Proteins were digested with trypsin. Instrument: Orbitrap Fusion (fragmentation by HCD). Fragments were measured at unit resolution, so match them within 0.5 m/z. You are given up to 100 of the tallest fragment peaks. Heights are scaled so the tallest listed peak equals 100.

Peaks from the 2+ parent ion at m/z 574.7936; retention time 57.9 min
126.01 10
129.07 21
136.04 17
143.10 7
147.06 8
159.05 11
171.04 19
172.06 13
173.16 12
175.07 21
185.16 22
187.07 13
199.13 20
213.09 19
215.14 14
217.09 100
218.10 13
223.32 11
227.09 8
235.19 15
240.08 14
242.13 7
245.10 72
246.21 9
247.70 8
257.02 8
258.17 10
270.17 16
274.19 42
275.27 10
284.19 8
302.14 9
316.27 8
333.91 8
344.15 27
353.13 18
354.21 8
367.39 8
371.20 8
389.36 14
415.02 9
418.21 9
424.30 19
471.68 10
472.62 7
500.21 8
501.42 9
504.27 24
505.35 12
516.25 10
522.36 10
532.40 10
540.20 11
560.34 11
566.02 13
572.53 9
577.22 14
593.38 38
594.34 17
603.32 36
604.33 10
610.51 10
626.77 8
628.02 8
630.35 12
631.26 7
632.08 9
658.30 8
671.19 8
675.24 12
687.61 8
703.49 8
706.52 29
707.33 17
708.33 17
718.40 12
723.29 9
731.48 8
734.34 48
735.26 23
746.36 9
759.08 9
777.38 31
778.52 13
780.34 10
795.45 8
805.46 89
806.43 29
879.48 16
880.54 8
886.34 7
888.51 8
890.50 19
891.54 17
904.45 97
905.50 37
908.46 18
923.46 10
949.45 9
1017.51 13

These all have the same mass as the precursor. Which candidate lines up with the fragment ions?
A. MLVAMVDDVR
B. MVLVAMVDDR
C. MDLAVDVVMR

The answer is MLVAMVDDVR, option A. Matched b and y ion counts: 14 for A, 6 for B and 4 for C.

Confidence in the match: confident, 99%
Interpreted peaks: 175.07 [y(1)+] | 217.09 [a(2)+] | 227.09 [b(2)-H2O+] | 245.10 [b(2)+] | 274.19 [y(2)+] | 302.14 [y(5)++] | 316.27 [a(3)+] | 344.15 [b(3)+] | 371.20 [y(3)-H2O+] | 389.36 [y(3)+] | 504.27 [y(4)+] | 566.02 [precursor-H2O++] | 603.32 [y(5)+] | 604.33 [y(5)+ M+1] | 734.34 [y(6)+] | 735.26 [y(6)+ M+1] | 805.46 [y(7)+] | 806.43 [y(7)+ M+1] | 886.34 [y(8)-H2O+] | 904.45 [y(8)+] | 905.50 [y(8)+ M+1] | 1017.51 [y(9)+]